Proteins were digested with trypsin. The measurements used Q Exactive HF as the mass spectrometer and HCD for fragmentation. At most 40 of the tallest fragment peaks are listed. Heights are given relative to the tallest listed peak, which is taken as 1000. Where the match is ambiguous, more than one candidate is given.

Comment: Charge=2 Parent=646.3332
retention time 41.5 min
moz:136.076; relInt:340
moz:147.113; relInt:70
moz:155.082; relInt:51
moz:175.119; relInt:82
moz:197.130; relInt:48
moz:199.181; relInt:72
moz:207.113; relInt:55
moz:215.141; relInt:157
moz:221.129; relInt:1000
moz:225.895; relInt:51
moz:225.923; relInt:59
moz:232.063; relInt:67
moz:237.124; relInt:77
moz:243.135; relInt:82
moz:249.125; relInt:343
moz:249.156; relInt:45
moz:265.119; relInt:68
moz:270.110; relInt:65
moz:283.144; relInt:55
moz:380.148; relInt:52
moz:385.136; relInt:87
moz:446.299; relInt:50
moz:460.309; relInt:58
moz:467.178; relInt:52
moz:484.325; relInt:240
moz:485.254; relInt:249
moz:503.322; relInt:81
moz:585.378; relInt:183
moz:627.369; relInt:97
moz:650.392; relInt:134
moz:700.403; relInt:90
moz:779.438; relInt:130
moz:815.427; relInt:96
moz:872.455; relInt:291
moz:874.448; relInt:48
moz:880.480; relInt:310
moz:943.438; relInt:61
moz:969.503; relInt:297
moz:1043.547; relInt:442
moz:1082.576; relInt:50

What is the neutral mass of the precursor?
1290.652 Da; that is (m/z − 1.00728) times 2.

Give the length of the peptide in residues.
The peptide is 11 residues long.

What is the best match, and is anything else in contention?
TFYTEFGSVLK
How sure: confident

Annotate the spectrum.
136.076: Y immonium, 147.113: y1, 221.129: a2, 237.124: int YT-CO, 249.125: b2, 265.119: int YT, 446.299: y4, 503.322: y5, 650.392: y6, 779.438: y7, 880.480: y8, 1043.547: y9
Another precursor seems to contribute: ELLSTYDFPGDDTPVIR [z=3] - 175.119: y1, 243.135: b2, 484.325: y4, 585.378: y5, 700.403: y6, 815.427: y7, 872.455: y8, 969.503: y9